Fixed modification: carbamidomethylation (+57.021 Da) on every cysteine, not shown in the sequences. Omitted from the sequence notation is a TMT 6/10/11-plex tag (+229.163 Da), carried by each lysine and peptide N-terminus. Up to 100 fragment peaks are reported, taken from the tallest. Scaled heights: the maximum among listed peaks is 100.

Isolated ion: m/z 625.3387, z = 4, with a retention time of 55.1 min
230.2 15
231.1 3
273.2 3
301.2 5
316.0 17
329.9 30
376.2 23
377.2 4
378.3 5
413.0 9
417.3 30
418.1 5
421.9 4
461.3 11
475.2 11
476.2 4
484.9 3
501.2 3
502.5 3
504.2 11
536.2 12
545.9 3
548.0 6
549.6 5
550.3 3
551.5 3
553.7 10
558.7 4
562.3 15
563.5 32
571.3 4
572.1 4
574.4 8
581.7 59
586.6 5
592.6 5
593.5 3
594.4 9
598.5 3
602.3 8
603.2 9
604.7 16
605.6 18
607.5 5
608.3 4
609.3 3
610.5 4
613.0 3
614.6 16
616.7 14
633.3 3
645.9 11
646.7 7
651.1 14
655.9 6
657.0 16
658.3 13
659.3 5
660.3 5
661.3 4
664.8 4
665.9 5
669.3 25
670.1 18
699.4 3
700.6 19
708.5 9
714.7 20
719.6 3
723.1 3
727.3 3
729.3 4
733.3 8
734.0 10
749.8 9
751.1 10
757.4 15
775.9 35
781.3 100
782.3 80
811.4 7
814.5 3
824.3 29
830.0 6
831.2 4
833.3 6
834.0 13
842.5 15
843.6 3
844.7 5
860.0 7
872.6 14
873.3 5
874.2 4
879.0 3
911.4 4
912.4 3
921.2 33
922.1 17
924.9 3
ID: AKPPPPDEFLDCFQK with a sodium ion in place of a proton (+21.982 Da) (unlocalised) (confidence 0.90)
Taxon: Homo sapiens
Precursor neutral mass: 2497.326 Da
Fragment matches: a1 (273.2) | b1 (301.2) | b2^2+ (329.9) | y1 (376.2) | y1 iso1 (377.2) | b5^2+ or y5^2+ (475.2) | y2 (504.2) | b7^2+ (581.7) | y7^2+ (604.7) | b8^2+ (645.9) | b2 (658.3) | b2 iso1 (659.3) | y8^2+ (669.3) | b10^2+ or y10^2+ (775.9) | y4 (811.4) | y11^2+ (824.3) | y12^2+ (872.6) | y13^2+ (921.2)

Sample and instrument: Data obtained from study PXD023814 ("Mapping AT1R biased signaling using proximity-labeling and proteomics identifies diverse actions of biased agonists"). The sample was prepared from Homo sapiens. Sample details: material: cells (streptavidin-enriched proximity-labeled proteins); genotype: doxycycline-inducible AT1R-APEX overexpression; extract: biotin-streptavidin enrichment; method: TMT multiplexed labeling, Orbitrap. The proteins were cleaved with trypsin. The method of fragmentation was CID. The fragment scans are low resolution (about ±0.5 m/z).